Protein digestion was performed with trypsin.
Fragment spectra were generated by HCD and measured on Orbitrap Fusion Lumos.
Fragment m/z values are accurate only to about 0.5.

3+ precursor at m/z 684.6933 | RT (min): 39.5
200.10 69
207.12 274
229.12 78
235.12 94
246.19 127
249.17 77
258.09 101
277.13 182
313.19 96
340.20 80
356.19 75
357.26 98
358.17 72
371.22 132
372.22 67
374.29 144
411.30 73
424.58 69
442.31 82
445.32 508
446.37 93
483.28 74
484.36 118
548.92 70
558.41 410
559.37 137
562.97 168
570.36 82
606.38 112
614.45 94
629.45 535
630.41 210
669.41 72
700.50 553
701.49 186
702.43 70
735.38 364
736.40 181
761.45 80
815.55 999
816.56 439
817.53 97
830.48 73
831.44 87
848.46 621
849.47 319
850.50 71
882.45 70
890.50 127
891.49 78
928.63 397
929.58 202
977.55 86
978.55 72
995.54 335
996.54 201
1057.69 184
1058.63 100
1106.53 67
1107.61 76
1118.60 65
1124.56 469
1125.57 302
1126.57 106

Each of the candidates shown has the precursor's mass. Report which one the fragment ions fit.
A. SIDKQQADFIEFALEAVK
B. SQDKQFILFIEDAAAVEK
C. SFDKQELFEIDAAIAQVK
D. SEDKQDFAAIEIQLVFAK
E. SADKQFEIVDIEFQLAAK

C; SFDKQELFEIDAAIAQVK. Number of matched b and y ions: 5 for A, 3 for B, 17 for C, 1 for D and 2 for E.

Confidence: 99%
Peak annotations: a2+ = 207.12, y2-NH3+ = 229.12, b2+ = 235.12, y2+ = 246.19, y3-H2O+ = 356.19, y3-NH3+ = 357.26, y3+ = 374.29, y4+ = 445.32, y4+ M+1 = 446.37, y5+ = 558.41, y5+ M+1 = 559.37, b9++ = 562.97, b5+ = 606.38, y6+ = 629.45, y6+ M+1 = 630.41, y7+ = 700.50, y7+ M+1 = 701.49, b6+ = 735.38, b6+ M+1 = 736.40, y8+ = 815.55, y8+ M+1 = 816.56, b7-H2O+ = 830.48, b7+ = 848.46, b7+ M+1 = 849.47, y9+ = 928.63, y9+ M+1 = 929.58, b8-H2O+ = 977.55, b8+ = 995.54, b8+ M+1 = 996.54, y10+ = 1057.69, y10+ M+1 = 1058.63, b9-H2O+ = 1106.53, b9-NH3+ = 1107.61, b9+ = 1124.56, b9+ M+1 = 1125.57